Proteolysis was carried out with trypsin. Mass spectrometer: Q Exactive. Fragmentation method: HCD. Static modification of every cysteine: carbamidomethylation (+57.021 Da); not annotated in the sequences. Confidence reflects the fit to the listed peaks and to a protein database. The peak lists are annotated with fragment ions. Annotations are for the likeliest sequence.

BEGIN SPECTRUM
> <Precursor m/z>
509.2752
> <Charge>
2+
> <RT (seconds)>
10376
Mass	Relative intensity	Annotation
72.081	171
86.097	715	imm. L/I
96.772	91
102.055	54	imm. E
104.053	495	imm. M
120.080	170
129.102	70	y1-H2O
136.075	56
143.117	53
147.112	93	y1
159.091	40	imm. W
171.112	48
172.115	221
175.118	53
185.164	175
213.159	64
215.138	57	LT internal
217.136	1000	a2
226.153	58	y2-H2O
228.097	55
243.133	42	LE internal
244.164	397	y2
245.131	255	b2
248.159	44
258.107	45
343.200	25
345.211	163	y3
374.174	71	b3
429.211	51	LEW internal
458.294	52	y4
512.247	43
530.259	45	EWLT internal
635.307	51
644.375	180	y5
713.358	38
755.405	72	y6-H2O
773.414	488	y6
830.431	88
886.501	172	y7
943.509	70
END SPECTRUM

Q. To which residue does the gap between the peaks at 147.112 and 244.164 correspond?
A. A difference of 97.052 is observed; it matches proline (P), residue mass 97.053.

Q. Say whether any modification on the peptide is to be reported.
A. No, none.

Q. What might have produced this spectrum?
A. MLEWLTPK
Assignment confidence: 99%
Not ruled out: -